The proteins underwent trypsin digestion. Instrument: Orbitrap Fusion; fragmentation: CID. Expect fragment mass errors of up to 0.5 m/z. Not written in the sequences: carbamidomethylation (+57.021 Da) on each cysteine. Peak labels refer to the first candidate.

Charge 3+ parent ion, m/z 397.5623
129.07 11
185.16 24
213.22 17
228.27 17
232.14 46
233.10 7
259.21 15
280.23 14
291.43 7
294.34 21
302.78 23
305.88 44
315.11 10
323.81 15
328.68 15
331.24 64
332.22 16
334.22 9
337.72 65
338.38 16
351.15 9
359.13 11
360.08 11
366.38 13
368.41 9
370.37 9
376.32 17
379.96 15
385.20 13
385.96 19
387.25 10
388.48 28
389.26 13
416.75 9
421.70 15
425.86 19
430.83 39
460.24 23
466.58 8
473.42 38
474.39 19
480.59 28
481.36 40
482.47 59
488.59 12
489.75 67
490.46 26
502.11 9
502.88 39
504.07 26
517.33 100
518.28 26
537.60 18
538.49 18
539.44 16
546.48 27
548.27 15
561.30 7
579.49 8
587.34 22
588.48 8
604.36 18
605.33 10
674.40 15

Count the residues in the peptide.
11 residues long.

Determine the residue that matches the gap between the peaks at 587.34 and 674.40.
The spacing comes out at 87.06. That corresponds to serine (S), residue mass 87.03.

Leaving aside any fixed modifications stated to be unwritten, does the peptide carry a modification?
Yes, the peptide is modified: oxidation on M4.

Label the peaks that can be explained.
232.14 (y(2)); 331.24 (y(3)); 460.24 (y(4)); 517.33 (y(5)); 259.21 (y(5)(2+)); 604.36 (y(6)); 302.78 (y(6)(2+)); 482.47 (y(9)(2+)); 546.48 (y(10)(2+)); 228.27 (b(2)); 587.34 (b(5)); 674.40 (b(6)); 337.72 (b(6)(2+)); 366.38 (b(7)(2+)); 430.83 (b(8)(2+)); 518.28 (y(5) 13C); 588.48 (b(5) 13C)

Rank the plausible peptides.
VKVM[Oxidation]LSGEVGR (99%)

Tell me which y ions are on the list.
y2, y3, y4, y5, y6, y9 and y10.